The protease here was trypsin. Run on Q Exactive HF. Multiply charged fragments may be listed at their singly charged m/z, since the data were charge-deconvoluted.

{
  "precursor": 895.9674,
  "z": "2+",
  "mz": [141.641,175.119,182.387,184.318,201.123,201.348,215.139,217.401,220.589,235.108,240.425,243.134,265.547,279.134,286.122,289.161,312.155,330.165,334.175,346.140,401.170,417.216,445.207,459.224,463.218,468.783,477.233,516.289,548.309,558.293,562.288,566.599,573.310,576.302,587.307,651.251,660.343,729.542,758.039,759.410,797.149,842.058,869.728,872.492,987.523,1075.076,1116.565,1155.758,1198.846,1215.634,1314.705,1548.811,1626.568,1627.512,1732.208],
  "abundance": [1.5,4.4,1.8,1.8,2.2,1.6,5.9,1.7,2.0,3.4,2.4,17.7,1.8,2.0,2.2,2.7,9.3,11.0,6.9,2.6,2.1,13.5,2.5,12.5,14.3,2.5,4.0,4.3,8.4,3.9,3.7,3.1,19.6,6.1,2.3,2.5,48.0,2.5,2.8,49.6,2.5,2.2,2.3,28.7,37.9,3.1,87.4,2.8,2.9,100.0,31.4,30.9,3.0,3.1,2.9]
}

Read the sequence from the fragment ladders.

The neutral mass calculated from the precursor m/z 895.9674 and charge 2+ is 1789.920 Da.

y series, C-terminal residue first, counted from water plus a proton (19.018):
y1 175.119: +156.101 = R
y2 289.161: +114.042 = N
y3 417.216: +128.055 = Q
y4 516.289: +99.073 = V
y5 573.310: +57.021 = G
y6 660.343: +87.033 = S
y7 759.410: +99.067 = V
y8 872.492: +113.082 = L/I
y9 987.523: +115.031 = D
y10 1116.565: +129.042 = E
y11 1215.634: +99.069 = V
y12 1314.705: +99.071 = V
y14 1548.811: +234.106 = a mass that would fit A + Y, or F + S, or H + P
MH+ exceeds the last y ion by 242.12, corresponding to a mass that would fit E + L/I, or N + Q

We read the b series from the N-terminus, starting from a proton (1.007):
b2 243.134: +242.127 = a mass that would fit E + L/I, or K + N
b3 330.165: +87.031 = S
b4 477.233: +147.068 = F
b5 576.302: +99.069 = V

Sequence with mass gaps: {242.127}SFVVEDLVSGVQNR. Read L as L or I.

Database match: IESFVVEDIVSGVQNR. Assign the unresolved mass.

IE weighs 242.127, for the gap of 242.127.
The whole peptide comes to 1789.921 Da, against 1789.920 measured.

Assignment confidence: 99%
Fragment matches:
175.119	y1
289.161	y2
417.216	y3
516.289	y4
573.310	y5
660.343	y6
759.410	y7
872.492	y8
987.523	y9
1116.565	y10
1215.634	y11
1314.705	y12
1548.811	y14
243.134	b2
330.165	b3
477.233	b4
576.302	b5
312.155	b3-H2O
459.224	b4-H2O
558.293	b5-H2O
215.139	a2
548.309	a5
235.108	internal SF
334.175	internal SFV
463.218	internal ESFV